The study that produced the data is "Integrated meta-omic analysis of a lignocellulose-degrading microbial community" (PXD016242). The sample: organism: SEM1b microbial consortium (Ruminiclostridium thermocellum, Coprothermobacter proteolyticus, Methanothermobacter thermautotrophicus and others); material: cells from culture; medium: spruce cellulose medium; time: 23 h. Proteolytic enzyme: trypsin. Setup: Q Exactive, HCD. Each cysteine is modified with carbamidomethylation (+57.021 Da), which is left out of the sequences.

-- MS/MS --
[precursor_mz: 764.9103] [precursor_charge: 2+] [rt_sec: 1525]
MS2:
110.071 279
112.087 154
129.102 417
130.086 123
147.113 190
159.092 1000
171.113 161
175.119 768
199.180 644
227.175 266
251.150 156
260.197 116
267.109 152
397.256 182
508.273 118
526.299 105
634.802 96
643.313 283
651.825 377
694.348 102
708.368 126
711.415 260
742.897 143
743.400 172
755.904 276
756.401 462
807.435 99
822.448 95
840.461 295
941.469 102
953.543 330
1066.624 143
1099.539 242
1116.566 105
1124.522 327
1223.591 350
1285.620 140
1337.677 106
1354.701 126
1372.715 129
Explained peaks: 175.119 is y1 | 743.400 is y6 | 1116.566 is y10 | 651.825 is y11(2+) | 708.368 is y12(2+) | 227.175 is b2 | 1354.701 is b12 | 508.273 is y4-NH3 | 941.469 is y8-NH3 | 1099.539 is y10-NH3 | 1285.620 is y11-NH3 | 643.313 is y11-NH3(2+) | 1337.677 is b12-NH3 | 199.180 is a2 | 755.904 is prec-H2O(2+) | 756.401 is prec-NH3(2+) | 110.071 is imm. H | 112.087 is imm. R-NH3 | 159.092 is imm. W
Putative peptide: LLWGTTNAFGHRR, probability 0.90
PTMs: none | Molecular formula: C69H105N23O17 | Calculated mass: 1527.8059 Da | Error: +0.1 ppm | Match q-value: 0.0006 | Source protein: Xylose isomerase (xylA2, L7VN56) | Position in protein: 138-150
Probable co-eluting peptide: LGATLHETEDGVIIEGKEHLK, 3+, precursor 763.74. Ions: 147.113 is y1 | 171.113 is b2 | 260.197 is y2 | 397.256 is y3 | 526.299 is y4 | 711.415 is y6 | 840.461 is y7 | 953.543 is y8 | 1066.624 is y9 | 1124.522 is b11 | 1223.591 is b12